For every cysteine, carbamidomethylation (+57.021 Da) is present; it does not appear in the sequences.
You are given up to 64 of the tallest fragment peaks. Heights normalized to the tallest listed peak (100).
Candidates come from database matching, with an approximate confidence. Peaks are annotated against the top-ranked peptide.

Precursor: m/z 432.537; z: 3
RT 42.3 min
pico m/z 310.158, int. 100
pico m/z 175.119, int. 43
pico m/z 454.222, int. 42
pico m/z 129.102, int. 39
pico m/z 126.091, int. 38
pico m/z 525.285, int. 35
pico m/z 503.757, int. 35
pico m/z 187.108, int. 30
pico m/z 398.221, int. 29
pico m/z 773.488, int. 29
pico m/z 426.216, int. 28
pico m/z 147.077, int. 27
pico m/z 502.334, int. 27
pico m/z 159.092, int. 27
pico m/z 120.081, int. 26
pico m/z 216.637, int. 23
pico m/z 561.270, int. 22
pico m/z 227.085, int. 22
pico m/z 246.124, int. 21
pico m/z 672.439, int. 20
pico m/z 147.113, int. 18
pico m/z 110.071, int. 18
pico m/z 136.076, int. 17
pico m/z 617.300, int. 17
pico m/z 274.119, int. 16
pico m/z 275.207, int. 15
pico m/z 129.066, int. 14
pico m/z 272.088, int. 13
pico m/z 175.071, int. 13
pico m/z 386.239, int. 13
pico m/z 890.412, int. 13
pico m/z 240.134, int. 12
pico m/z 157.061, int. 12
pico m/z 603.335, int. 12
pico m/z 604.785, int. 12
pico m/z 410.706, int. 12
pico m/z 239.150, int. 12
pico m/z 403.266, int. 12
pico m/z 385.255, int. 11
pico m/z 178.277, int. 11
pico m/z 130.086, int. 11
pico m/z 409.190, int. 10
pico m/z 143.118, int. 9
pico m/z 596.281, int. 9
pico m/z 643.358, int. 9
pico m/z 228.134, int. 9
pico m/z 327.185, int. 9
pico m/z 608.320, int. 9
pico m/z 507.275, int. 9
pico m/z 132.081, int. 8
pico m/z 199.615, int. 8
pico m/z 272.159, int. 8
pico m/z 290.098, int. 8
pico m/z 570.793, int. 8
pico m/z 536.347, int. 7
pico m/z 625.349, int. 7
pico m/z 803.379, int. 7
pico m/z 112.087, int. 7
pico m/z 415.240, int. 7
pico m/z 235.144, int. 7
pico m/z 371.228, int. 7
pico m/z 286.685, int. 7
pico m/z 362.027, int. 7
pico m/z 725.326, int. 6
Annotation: 175.119 is y1 +R; 216.637 is y3++ +TR; 410.706 is y6++ +WSD; 454.222 is y7++ +S; 503.757 is y8++ +V; 561.270 is y9++ +D; 604.785 is y10++ +S; 175.071 is b2 +SS; 290.098 is b3 +D; 415.240 is y3-NH3; 617.300 is y5-NH3; 803.379 is y6-NH3; 890.412 is y7-NH3; 157.061 is b2-H2O; 272.088 is b3-H2O; 147.077 is a2; 112.087 is immonium R-NH3; 159.092 is immonium W
First choice: SSDVSWSDTRR [secure]
Modified residues: none
Formula: C52H82N18O21
Monoisotopic mass: 1294.5902 Da
Observed mass: 1294.589 Da
Order not shown by the fragments: W6-D8, T9-R10

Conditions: The analysed material came from Mus musculus. Proteolysis was carried out with trypsin. Instrument = LTQ Orbitrap; fragmentation = HCD.